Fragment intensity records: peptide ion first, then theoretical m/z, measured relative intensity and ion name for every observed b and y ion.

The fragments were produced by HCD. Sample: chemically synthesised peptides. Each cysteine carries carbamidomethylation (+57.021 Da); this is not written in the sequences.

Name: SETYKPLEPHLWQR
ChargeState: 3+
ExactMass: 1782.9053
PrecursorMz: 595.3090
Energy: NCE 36
mz: [175.119,217.082,303.178,318.130,370.204,418.730,474.737,483.251,489.257,539.793,588.320,591.793,602.341,652.367,706.341,739.400,784.423,819.425,836.453,948.467,965.495,1045.520,1078.579,1175.632]
height: [267,559,61,281,395,379,81,19,555,22,413,18,843,136,47,267,17,93,999,140,203,18,109,491]
ann: ["y1+","b2+","y2+","b3+","y5++","y6++","b8++","y7++","y3+","y8++","y9++","b10++","y4+","y10++","b6+","y5+","y12++","b7+","y6+","b8+","y7+","b9+","y8+","y9+"]

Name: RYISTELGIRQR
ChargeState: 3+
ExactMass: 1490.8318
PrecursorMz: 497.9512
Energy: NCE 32
mz: [175.119,303.178,315.196,320.172,371.738,433.256,436.259,486.783,520.288,530.299,586.841,595.338,621.336,629.384,659.367,668.373,742.468,750.378,863.462,920.484]
height: [172,58,39,32,999,65,29,24,71,107,212,149,174,46,144,744,20,771,41,88]
ann: ["y1+","y2+","y5++","b2+","y6++","b3+","y7++","y8++","b4+","y9++","y10++","b10++","b5+","y5+","b11++","y11++","y6+","b6+","b7+","b8+"]

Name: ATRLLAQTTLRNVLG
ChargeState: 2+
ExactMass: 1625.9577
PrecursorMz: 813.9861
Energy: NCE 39
mz: [173.092,189.123,329.193,555.361,613.372,626.398,727.944,754.457,873.515,956.552,1001.574,1072.611,1185.695,1298.779]
height: [993,479,618,333,392,364,263,495,364,440,396,999,884,600]
ann: ["b2+","y2+","b3+","b5+","b11++","b6+","y13++","b7+","y8+","b9+","y9+","y10+","y11+","y12+"]

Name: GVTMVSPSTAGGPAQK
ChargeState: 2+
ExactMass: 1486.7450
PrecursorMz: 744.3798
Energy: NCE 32
mz: [147.113,157.097,258.145,275.171,389.185,443.261,457.241,488.254,500.283,500.757,550.291,557.304,575.286,628.341,729.389,816.421,860.418,913.474,931.455,1000.506,1099.574,1213.588,1230.615,1331.662]
height: [41,122,497,26,221,158,86,85,109,38,5,246,49,117,80,96,4,836,6,999,301,4,52,23]
ann: ["y1+","b2+","b3+","y2+","b4+","y4+","y10++","b5+","y5+","y11++","y12++","y6+","b6+","y7+","y8+","y9+","b9+","y10+","b10+","y11+","y12+","b14+","y13+","y14+"]

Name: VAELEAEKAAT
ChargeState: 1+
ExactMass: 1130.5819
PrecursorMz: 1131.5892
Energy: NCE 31
mz: [171.113,300.155,390.235,413.239,519.277,542.282,590.314,613.319,719.357,742.362,832.441,870.457,941.494,1012.531]
height: [143,435,391,228,155,295,120,409,65,287,36,136,999,434]
ann: ["b2+","b3+","y4+","b4+","y5+","b5+","y6+","b6+","y7+","b7+","y8+","b8+","b9+","b10+"]

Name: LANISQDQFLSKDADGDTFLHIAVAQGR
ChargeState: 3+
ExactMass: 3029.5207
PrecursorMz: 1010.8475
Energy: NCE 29
mz: [175.119,185.128,232.140,299.171,360.199,412.255,426.246,431.236,482.788,530.305,601.342,606.846,692.870,714.426,742.373,785.902,843.416,851.485,907.463,950.979,964.569,1007.521,1081.055,1145.085,1159.058,1202.598,1215.600,1266.628,1310.144,1384.733,1646.802]
height: [218,193,73,934,78,212,463,309,101,290,999,269,441,773,117,130,227,773,180,465,278,347,326,211,551,295,136,217,634,159,117]
ann: ["y1+","b2+","y2+","b3+","y3+","b4+","y8++","y4+","y9++","y5+","y6+","y11++","y13++","y7+","b7+","y15++","y16++","y8+","y17++","y18++","y9+","y19++","y20++","y21++","b21++","y22++","b22++","y23++","y24++","y13+","b15+"]

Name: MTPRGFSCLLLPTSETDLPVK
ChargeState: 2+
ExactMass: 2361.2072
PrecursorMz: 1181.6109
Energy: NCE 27
mz: [147.113,246.181,343.234,456.318,486.249,571.345,672.393,690.339,777.371,888.467,953.956,1010.498,1050.486,1065.567,1086.568,1108.558,1163.570,1199.652,1276.654,1312.736,1474.755,1690.829,1906.904]
height: [86,33,863,584,40,73,98,35,30,32,74,84,88,113,632,35,292,117,999,50,56,73,472]
ann: ["y1+","y2+","y3+","y4+","b4+","y5+","y6+","b6+","b7+","y8+","b17++","b18++","b9+","y19++","y10+","b20++","b10+","y11+","b11+","y12+","b13+","b15+","b17+"]

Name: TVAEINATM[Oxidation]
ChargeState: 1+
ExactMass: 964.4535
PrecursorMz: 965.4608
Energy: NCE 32
mz: [166.053,201.123,267.101,272.160,338.138,401.203,452.181,514.287,565.265,628.330,699.367,800.415]
height: [370,431,844,474,175,999,293,153,132,54,198,22]
ann: ["y1+","b2+","y2+","b3+","y3+","b4+","y4+","b5+","y5+","b6+","b7+","b8+"]

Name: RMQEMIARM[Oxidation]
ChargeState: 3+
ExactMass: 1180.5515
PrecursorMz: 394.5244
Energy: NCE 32
mz: [166.053,288.149,322.154,393.191,416.207,506.276,545.250,637.316,676.291]
height: [301,292,52,531,374,473,999,86,212]
ann: ["y1+","b2+","y2+","y3+","b3+","y4+","b4+","y5+","b5+"]

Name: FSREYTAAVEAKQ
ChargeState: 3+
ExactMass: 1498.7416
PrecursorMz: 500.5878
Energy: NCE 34
mz: [147.076,235.108,238.129,260.629,275.171,287.663,323.182,342.161,346.208,391.209,392.685,463.722,475.251,520.251,555.277,574.320,645.357,683.315,716.394,784.362,855.400,926.437,1025.505,1109.547,1154.548,1225.585]
height: [326,32,11,19,643,169,24,28,770,170,93,15,999,276,147,492,301,329,118,446,758,792,59,18,31,18]
ann: ["y1+","b2+","y4++","b4++","y2+","y5++","y6++","b5++","y3+","b3+","b6++","b8++","y4+","b4+","y10++","y5+","y6+","b5+","y7+","b6+","b7+","b8+","b9+","y10+","b10+","b11+"]

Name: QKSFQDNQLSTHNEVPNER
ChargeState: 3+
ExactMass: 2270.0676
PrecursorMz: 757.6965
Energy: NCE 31
mz: [175.119,257.161,304.162,344.193,418.204,424.698,429.209,488.728,491.261,497.739,515.257,548.263,591.779,614.326,619.320,648.321,707.839,712.350,734.347,743.368,764.861,769.371,826.885,829.382,848.390,857.411,890.914,964.448,976.448,994.470,1007.964,1072.012,1095.518,1182.550,1295.634]
height: [189,83,15,87,31,14,9,25,45,260,999,90,207,320,10,104,23,41,67,273,13,254,294,24,27,598,177,199,36,208,561,15,128,210,72]
ann: ["y1+","b2+","y2+","b3+","y3+","b7++","y7++","b8++","b4+","y8++","y4+","y9++","y10++","y5+","b5+","y11++","b12++","y12++","b6+","y6+","b13++","y13++","y14++","b14++","b7+","y7+","y15++","y16++","b8+","y8+","y17++","y18++","y9+","y10+","y11+"]

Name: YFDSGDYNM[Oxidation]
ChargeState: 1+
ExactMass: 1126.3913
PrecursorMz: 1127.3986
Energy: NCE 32
mz: [166.053,280.096,311.139,426.166,443.159,513.198,570.219,685.246,702.240,848.310]
height: [475,999,445,326,200,83,73,390,55,71]
ann: ["y1+","y2+","b2+","b3+","y3+","b4+","b5+","b6+","y6+","b7+"]

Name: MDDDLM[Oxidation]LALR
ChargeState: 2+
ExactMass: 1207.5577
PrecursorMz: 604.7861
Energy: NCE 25
mz: [175.119,247.075,288.203,359.240,362.102,366.725,424.239,472.324,477.129,481.752,539.266,590.213,619.360,732.444,737.248,847.471,850.332,921.369,962.498,1034.453,1077.525]
height: [309,752,383,507,255,38,5,594,353,66,64,156,861,414,153,329,63,81,999,31,946]
ann: ["y1+","b2+","y2+","y3+","b3+","y6++","y7++","y4+","b4+","y8++","y9++","b5+","y5+","y6+","b6+","y7+","b7+","b8+","y8+","b9+","y9+"]

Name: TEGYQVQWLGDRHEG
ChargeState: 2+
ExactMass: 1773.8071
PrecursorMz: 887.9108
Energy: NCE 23
mz: [231.098,288.119,342.141,451.182,498.242,549.260,579.241,613.269,662.823,670.290,678.309,744.355,772.866,783.374,785.873,806.368,837.387,850.395,969.454,992.447,1097.512,1105.531,1162.553,1196.581,1277.580,1324.639,1433.681,1544.724]
height: [194,292,173,168,384,23,240,135,202,925,292,167,999,608,302,170,130,594,764,129,919,146,28,584,69,244,106,88]
ann: ["b2+","b3+","y3+","b4+","y4+","y9++","b5+","y5+","y11++","y6+","b6+","y12++","y13++","y7+","b13++","b7+","y14++","b14++","y8+","b8+","y9+","b9+","b10+","y10+","b11+","y11+","b12+","y13+"]